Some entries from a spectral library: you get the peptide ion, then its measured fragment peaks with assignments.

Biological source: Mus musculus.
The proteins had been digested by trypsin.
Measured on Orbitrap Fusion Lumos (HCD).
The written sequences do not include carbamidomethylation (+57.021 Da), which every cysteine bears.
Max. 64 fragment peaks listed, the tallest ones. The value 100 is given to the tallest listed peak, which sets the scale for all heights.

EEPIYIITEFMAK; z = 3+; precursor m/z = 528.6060
[
726.349 : 100 (y6)
173.494 : 57
446.212 : 57
839.433 : 43 (y7)
632.293 : 39 (b5)
374.207 : 37 (internal PIY)
496.257 : 36 (y4)
183.148 : 33 (internal PI-CO)
178.052 : 29
745.379 : 26 (b6)
451.219 : 26 (b4-H2O)
428.202 : 24
231.097 : 23 (a2)
349.189 : 21 (y3)
625.302 : 21 (y5)
149.458 : 19
176.019 : 19
469.231 : 17 (b4)
149.470 : 17
378.163 : 17 (internal TEF)
218.149 : 17 (y2)
211.144 : 16 (internal PI)
358.280 : 15
136.075 : 15 (Imm-Y)
410.191 : 15
452.204 : 15
149.480 : 14
338.133 : 14 (b3-H2O)
210.024 : 14
357.279 : 13
604.299 : 13 (a5)
259.094 : 12 (b2)
211.010 : 11
277.155 : 11 (internal IY)
332.223 : 11
317.176 : 10
137.071 : 10
380.104 : 9
472.836 : 9
160.043 : 9
195.076 : 9
289.350 : 9
449.798 : 9
292.517 : 8
329.551 : 8
123.080 : 8
299.541 : 8
198.463 : 7
157.288 : 7
185.689 : 7
152.978 : 7
120.080 : 7 (Imm-F)
120.725 : 6
125.994 : 6
]
Match probability: 99%

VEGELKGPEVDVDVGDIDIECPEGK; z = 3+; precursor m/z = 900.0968
[
430.229 : 100 (y4)
173.489 : 98
947.417 : 77 (y8)
1232.547 : 67 (y11)
229.117 : 66 (b2)
590.260 : 64 (y5)
201.122 : 64 (a2)
1142.557 : 63 (y21^2)
203.102 : 59
1418.671 : 59
270.180 : 56
1271.606 : 51
719.306 : 47 (y6)
926.470 : 41
684.338 : 41 (b13^2)
794.897 : 37
215.102 : 36 (internal VD)
832.383 : 35 (y7)
1038.537 : 34 (b10)
355.208 : 32
1153.567 : 32 (b11)
185.164 : 32
577.289 : 31 (b11^2)
204.134 : 28 (y2)
355.271 : 27
1139.561 : 26
925.457 : 26
429.199 : 25 (internal EGEL)
129.102 : 25 (y1-H2O)
213.159 : 25
1027.533 : 25
1175.533 : 24 (y10)
939.478 : 23 (b9)
699.362 : 23
1060.493 : 22 (y9)
286.139 : 20 (b3)
210.024 : 20
1367.659 : 19 (b13)
415.180 : 19 (b4)
330.128 : 19 (internal DVD)
187.107 : 19 (y2-NH3)
1155.578 : 17
120.080 : 17
1252.636 : 17 (b12)
709.842 : 17
656.359 : 17 (b6)
919.430 : 16
528.271 : 15 (b5)
840.408 : 15
468.293 : 15
277.118 : 15
1419.693 : 15
1331.623 : 15 (y12)
810.428 : 15 (b8)
1140.544 : 14
173.510 : 14
383.267 : 13
1039.554 : 13
227.103 : 13 (internal PE)
199.108 : 13 (internal PE-CO)
1299.729 : 13
412.216 : 12 (y4-H2O)
953.487 : 12
505.786 : 12
]
Match probability: 99%